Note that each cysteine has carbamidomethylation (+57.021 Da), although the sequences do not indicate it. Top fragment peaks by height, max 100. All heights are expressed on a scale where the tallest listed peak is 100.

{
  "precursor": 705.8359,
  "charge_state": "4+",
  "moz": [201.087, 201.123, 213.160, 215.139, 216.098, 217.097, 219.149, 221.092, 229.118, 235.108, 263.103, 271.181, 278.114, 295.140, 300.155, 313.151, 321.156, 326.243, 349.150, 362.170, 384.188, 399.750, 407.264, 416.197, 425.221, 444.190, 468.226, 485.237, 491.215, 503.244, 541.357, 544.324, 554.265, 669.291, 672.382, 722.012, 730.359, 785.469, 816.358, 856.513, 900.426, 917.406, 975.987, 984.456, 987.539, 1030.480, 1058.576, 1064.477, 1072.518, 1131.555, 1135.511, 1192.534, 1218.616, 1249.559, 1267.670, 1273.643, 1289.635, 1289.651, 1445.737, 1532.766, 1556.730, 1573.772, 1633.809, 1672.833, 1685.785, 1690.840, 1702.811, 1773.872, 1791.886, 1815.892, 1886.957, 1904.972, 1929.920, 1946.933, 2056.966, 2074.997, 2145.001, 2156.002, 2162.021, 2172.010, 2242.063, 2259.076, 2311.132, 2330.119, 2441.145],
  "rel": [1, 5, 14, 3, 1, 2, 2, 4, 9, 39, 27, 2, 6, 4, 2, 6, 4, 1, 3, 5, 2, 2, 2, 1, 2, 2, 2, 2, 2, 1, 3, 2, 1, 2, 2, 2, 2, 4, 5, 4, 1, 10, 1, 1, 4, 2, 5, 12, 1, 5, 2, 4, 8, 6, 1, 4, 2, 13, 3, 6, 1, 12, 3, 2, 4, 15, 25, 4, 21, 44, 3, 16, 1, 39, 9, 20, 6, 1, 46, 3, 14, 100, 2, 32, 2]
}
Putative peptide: DFVEAPSQMLENWCWEKEPLRR
Chance of being right: 99%
Other candidates: none close
Modified residues: only the fixed ones; Error: -0.5 ppm; Share of listed intensity explained: 68%; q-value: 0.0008; Protein match: Peptidase M3A/M3B catalytic domain-containing protein (NEMVEDRAFT_v1g178888, A7RJZ8); Observed mass: 2819.314 Da
Ion assignments: 201.087 internal EA, 201.123 internal VE-28, 216.098 internal SQ, 229.118 internal VE, 235.108 a2, 263.103 b2, 271.181 y4^2+, 295.140 internal PSQ-18, 300.155 internal VEA, 313.151 internal PSQ, 362.170 b3, 384.188 internal APSQ, 399.750 y6^2+, 425.221 y9^3+, 444.190 internal PSQM, 491.215 b4, 541.357 y4, 730.359 y10^2+, 1072.518 y16-18^2+, 1273.643 y9, 1556.730 y11-17, 1573.772 y11, 1685.785 y12-17, 1702.811 y12, 1815.892 y13, 1929.920 y14-17, 1946.933 y14, 2056.966 y15-18, 2074.997 y15, 2145.001 y16-17, 2162.021 y16, 2242.063 y17-17, 2259.076 y17, 2330.119 y18, 2441.145 y19-18

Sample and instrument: Organism(s): Nematostella vectensis. Digested with trypsin. Instrument | Q Exactive. Note that fragments of known charge are reported as if singly charged.